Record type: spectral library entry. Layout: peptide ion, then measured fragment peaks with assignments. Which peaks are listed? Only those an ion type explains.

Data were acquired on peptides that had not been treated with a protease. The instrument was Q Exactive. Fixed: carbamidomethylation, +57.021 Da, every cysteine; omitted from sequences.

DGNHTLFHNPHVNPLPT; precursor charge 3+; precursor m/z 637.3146
```
199.108 <0.069> [y2-H2O]
207.124 <0.114> [int(PH-CO)]
217.118 <1.000> [y2]
235.119 <0.075> [int(PH)]
351.179 <0.062> [int(HVN)]
396.164 <0.061> [a4]
424.158 <0.057> [b4]
448.231 <0.111> [int(NPHV)]
518.734 <0.057> [b9^2]
525.206 <0.072> [b5]
676.318 <0.055> [b12-H2O^2]
685.327 <0.158> [b12^2]
733.343 <0.083> [b13-H2O^2]
742.345 <0.574> [b13^2]
785.358 <0.125> [b7]
790.870 <0.131> [b14^2]
847.414 <0.062> [b15^2]
869.440 <0.048> [y15^2]
922.419 <0.075> [b8]
1019.440 <0.049> [b9-NH3]
1036.460 <0.185> [b9]
```
P(correct): 0.99

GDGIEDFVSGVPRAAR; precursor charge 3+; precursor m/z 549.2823
```
173.056 <0.125> [b2]
175.119 <0.137> [y1]
230.077 <0.162> [b3]
245.077 <0.088> [int(ED)]
285.677 <0.045> [y5^2]
363.722 <0.077> [y7^2]
392.145 <0.043> [int(EDF)]
407.239 <0.214> [y8^2]
456.773 <0.122> [y9^2]
530.307 <0.685> [y10^2]
553.320 <0.169> [y5-NH3]
570.344 <0.036> [y5]
587.820 <0.534> [y11^2]
643.337 <0.200> [y12-H2O^2]
652.342 <1.000> [y12^2]
709.409 <0.044> [y7-NH3]
737.397 <0.163> [y14^2]
796.442 <0.184> [y8-NH3]
813.471 <0.081> [y8]
895.512 <0.045> [y9-NH3]
```
P(correct): 0.99

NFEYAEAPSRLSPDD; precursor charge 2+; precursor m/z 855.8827
```
185.092 <0.045> [int(PS)]
201.088 <0.038> [int(AE)]
213.087 <0.127> [int(PD)]
234.124 <0.390> [a2]
245.092 <0.213> [b2-NH3]
262.119 <0.600> [b2]
277.119 <0.099> [int(FE)]
328.114 <0.110> [y3-H2O]
346.124 <0.359> [y3]
364.151 <0.050> [int(EYA)]
373.151 <0.048> [b3-H2O]
391.161 <0.622> [b3]
433.156 <0.061> [y4]
868.413 <0.059> [y8-H2O]
886.427 <1.000> [y8]
957.464 <0.754> [y9]
1068.499 <0.103> [y10-H2O]
1086.507 <0.352> [y10]
1157.544 <0.678> [y11]
1250.618 <0.044> [a11]
1278.610 <0.053> [b11]
1320.609 <0.569> [y12]
1337.650 <0.156> [a12]
1365.652 <0.238> [b12]
1431.652 <0.044> [y13-H2O]
1449.658 <0.268> [y13]
```
P(correct): 0.99

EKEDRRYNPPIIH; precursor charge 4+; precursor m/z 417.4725
```
156.077 <0.730> [y1]
183.149 <0.039> [int(PI-CO)]
211.144 <0.057> [int(PI)]
240.134 <0.045> [b2-H2O]
251.150 <0.056> [y2-H2O]
269.161 <0.176> [y2]
288.679 <0.058> [y5^2]
389.225 <0.044> [y9^3]
412.970 <0.136> [parent-H2O^4]
470.579 <0.057> [y11^3]
479.298 <0.122> [y4]
537.260 <1.000> [b8-H2O^2]
546.266 <0.108> [b8^2]
576.350 <0.062> [y5]
585.787 <0.061> [b9-H2O^2]
634.314 <0.078> [b10-H2O^2]
690.854 <0.128> [b11-H2O^2]
699.859 <0.042> [b11^2]
```
P(correct): 0.99